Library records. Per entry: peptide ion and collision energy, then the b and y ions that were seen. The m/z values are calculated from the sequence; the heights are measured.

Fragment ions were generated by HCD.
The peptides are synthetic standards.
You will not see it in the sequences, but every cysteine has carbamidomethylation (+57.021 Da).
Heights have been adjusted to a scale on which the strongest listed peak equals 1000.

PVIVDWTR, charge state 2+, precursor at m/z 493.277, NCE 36
[175.119,160] <y_1>;
[197.128,590] <b_2>;
[276.167,30] <y_2>;
[310.213,90] <b_3>;
[462.246,580] <y_3>;
[577.273,210] <y_4>;
[676.341,460] <y_5>;
[789.425,1000] <y_6>;
[888.494,350] <y_7>

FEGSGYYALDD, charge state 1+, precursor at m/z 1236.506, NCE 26
[249.072,150] <y_2>;
[277.118,170] <b_2>;
[334.140,280] <b_3>;
[362.156,380] <y_3>;
[421.172,120] <b_4>;
[433.193,220] <y_4>;
[596.256,910] <y_5>;
[641.257,560] <b_6>;
[759.320,330] <y_6>;
[804.320,640] <b_7>;
[875.357,1000] <b_8>;
[903.373,100] <y_8>;
[988.441,600] <b_9>;
[1103.468,390] <b_10>

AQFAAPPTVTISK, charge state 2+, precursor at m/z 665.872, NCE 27
[147.113,40] <y_1>;
[200.103,380] <b_2>;
[234.145,10] <y_2>;
[347.171,180] <b_3>;
[418.208,110] <b_4>;
[421.753,100] <y_8²⁺>;
[448.277,20] <y_4>;
[457.271,20] <y_9²⁺>;
[489.246,100] <b_5>;
[630.353,20] <y_12²⁺>;
[745.445,50] <y_7>;
[842.498,1000] <y_8>;
[913.535,280] <y_9>;
[984.572,260] <y_10>;
[1131.641,390] <y_11>

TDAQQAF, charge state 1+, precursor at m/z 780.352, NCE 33
[166.086,520] <y_1>;
[217.082,1000] <b_2>;
[237.123,160] <y_2>;
[288.119,680] <b_3>;
[416.178,690] <b_4>;
[544.236,360] <b_5>

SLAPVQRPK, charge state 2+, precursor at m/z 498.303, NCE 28
[201.123,500] <b_2>;
[244.166,20] <y_2>;
[272.160,180] <b_3>;
[362.727,1000] <y_6²⁺>;
[398.245,620] <y_7²⁺>;
[400.267,30] <y_3>;
[454.787,20] <y_8²⁺>;
[528.325,110] <y_4>;
[596.340,20] <b_6>;
[627.394,70] <y_5>;
[724.446,710] <y_6>;
[752.441,20] <b_7>;
[795.484,220] <y_7>

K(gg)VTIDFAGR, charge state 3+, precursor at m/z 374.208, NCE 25
[175.119,120] <y_1>;
[225.627,110] <y_4²⁺>;
[232.140,400] <y_2>;
[283.140,30] <y_5²⁺>;
[303.178,890] <y_3>;
[339.682,30] <y_6²⁺>;
[342.214,260] <b_2>;
[443.261,670] <b_3>;
[450.246,740] <y_4>;
[556.345,140] <b_4>;
[565.273,1000] <y_5>;
[671.372,290] <b_5>;
[678.357,180] <y_6>;
[779.405,50] <y_7>;
[818.441,70] <b_6>

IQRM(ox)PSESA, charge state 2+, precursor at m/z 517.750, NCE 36
[177.087,1000] <y_2>;
[242.150,190] <b_2>;
[273.147,210] <b_4²⁺>;
[365.189,170] <b_6²⁺>;
[398.251,340] <b_3>;
[429.711,40] <b_7²⁺>;
[490.214,90] <y_5>;
[545.286,480] <b_4>;
[793.351,310] <y_7>;
[858.414,610] <b_7>;
[921.409,180] <y_8>

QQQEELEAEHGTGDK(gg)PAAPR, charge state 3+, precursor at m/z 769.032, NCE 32
[257.124,240] <b_2>;
[272.172,280] <y_2>;
[511.299,820] <y_5>;
[610.810,670] <y_11²⁺>;
[675.331,180] <y_12²⁺>;
[710.850,260] <y_13²⁺>;
[753.437,600] <y_6>;
[775.371,360] <y_14²⁺>;
[831.913,510] <y_15²⁺>;
[896.435,520] <y_16²⁺>;
[925.485,310] <y_8>;
[960.956,490] <y_17²⁺>;
[1017.462,140] <b_18²⁺>;
[1024.985,290] <y_18²⁺>;
[1026.533,320] <y_9>;
[1083.554,1000] <y_10>;
[1220.613,230] <y_11>

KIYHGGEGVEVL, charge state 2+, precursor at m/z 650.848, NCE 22
[132.102,30] <y_1>;
[231.170,140] <y_2>;
[360.213,30] <y_3>;
[405.250,20] <b_3>;
[471.246,50] <b_9²⁺>;
[535.767,590] <b_10²⁺>;
[542.309,50] <b_4>;
[585.301,1000] <b_11²⁺>;
[759.388,20] <y_8>;
[785.394,30] <b_7>;
[896.447,20] <y_9>;
[941.484,90] <b_9>;
[1059.510,20] <y_10>;
[1070.526,210] <b_10>;
[1169.595,30] <b_11>

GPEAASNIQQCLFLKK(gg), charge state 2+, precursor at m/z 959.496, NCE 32
[155.081,430] <b_2>;
[261.156,50] <y_1>;
[284.124,670] <b_3>;
[355.161,470] <b_4>;
[389.251,1000] <y_2>;
[426.198,330] <b_5>;
[502.335,670] <y_3>;
[627.273,60] <b_7>;
[649.403,610] <y_4>;
[740.357,190] <b_8>;
[762.487,240] <y_5>;
[922.518,480] <y_6>;
[930.985,60] <y_15²⁺>;
[996.474,70] <b_10>;
[1050.576,370] <y_7>;
[1178.635,660] <y_8>;
[1291.719,420] <y_9>;
[1405.762,290] <y_10>;
[1492.794,640] <y_11>;
[1563.831,300] <y_12>;
[1634.868,110] <y_13>

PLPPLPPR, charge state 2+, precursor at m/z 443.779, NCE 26
[211.144,80] <b_2>;
[290.184,100] <y_5²⁺>;
[308.197,20] <b_3>;
[338.711,1000] <y_6²⁺>;
[369.224,40] <y_3>;
[482.309,20] <y_4>;
[579.361,160] <y_5>;
[676.414,230] <y_6>

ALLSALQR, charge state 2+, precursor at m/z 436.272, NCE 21
[175.119,30] <y_1>;
[185.128,500] <b_2>;
[298.213,140] <b_3>;
[303.178,40] <y_2>;
[344.211,330] <y_6²⁺>;
[385.245,40] <b_4>;
[400.753,40] <y_7²⁺>;
[416.262,110] <y_3>;
[456.282,20] <b_5>;
[487.299,210] <y_4>;
[574.331,850] <y_5>;
[687.415,1000] <y_6>;
[800.499,10] <y_7>

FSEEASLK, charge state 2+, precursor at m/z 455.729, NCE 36
[147.113,900] <y_1>;
[235.108,300] <b_2>;
[260.197,840] <y_2>;
[347.229,1000] <y_3>;
[364.150,20] <b_3>;
[418.266,790] <y_4>;
[493.193,30] <b_4>;
[547.309,490] <y_5>;
[676.351,470] <y_6>;
[763.383,980] <y_7>

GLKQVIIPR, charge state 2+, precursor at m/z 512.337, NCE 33
[171.113,40] <b_2>;
[175.119,70] <y_1>;
[272.172,290] <y_2>;
[299.208,60] <b_3>;
[385.256,190] <y_3>;
[427.285,500] <y_7²⁺>;
[483.827,20] <y_8²⁺>;
[498.340,590] <y_4>;
[526.335,80] <b_5>;
[597.408,820] <y_5>;
[639.419,30] <b_6>;
[725.467,1000] <y_6>;
[752.503,20] <b_7>;
[853.562,140] <y_7>